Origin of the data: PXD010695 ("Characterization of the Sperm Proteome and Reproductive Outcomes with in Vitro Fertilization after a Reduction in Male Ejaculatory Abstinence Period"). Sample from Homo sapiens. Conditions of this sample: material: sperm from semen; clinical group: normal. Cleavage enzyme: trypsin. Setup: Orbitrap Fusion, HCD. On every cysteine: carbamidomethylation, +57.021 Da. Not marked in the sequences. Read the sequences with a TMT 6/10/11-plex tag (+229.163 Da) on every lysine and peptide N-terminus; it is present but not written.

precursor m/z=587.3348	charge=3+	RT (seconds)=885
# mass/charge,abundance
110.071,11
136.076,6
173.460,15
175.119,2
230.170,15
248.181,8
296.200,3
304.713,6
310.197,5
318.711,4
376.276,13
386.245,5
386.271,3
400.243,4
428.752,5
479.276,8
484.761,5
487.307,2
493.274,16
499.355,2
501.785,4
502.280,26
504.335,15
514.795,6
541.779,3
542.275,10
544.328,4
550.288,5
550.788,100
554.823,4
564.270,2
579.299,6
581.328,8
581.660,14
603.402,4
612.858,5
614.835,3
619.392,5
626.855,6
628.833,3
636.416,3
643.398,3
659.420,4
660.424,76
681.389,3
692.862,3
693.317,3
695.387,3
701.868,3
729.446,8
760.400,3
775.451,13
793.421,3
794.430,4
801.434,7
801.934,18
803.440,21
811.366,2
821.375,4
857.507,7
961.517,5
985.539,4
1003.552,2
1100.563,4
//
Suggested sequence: RLHYGEN(deam)GVQK
Confidence in the match: 0.99
Modifications: deamidation on N7 | Elemental formula: C72[13C]8H128N20[15N]2O22 | Error: +2.4 ppm | Matched intensity: 64% | Backbone bonds with an ion: 10 of 10 | Source protein: Semenogelin-1 (SEMG1, P04279) | Protein's organism: Homo sapiens | Observed mass: 1758.983 Da | Order not shown by the fragments: none
Identified fragments:
- y1+, 376.276
- y2+, 504.335
- y3+, 603.402
- y4+, 660.424
- y5+, 775.451
- y7+, 961.517
- b1+, 386.271
- b2+, 499.355
- b3+, 636.416
- b3++, 318.711
- b4++, 400.243
- b5++, 428.752
- b6+, 985.539
- b6++, 493.274
- b7+, 1100.563
- b7++, 550.788
- b8++, 579.299
- b9++, 628.833
- b10++, 692.862
- y2-NH3+, 487.307
- y4-NH3+, 643.398
- b3-NH3+, 619.392
- b3-NH3++, 310.197
- b6-NH3++, 484.761
- b7-H2O++, 541.779
- b7-NH3++, 542.275
- precursor-H2O+++, 581.328
- precursor-NH3+++, 581.660
- imm. H, 110.071
- imm. Y, 136.076
- cleaved tag, 230.170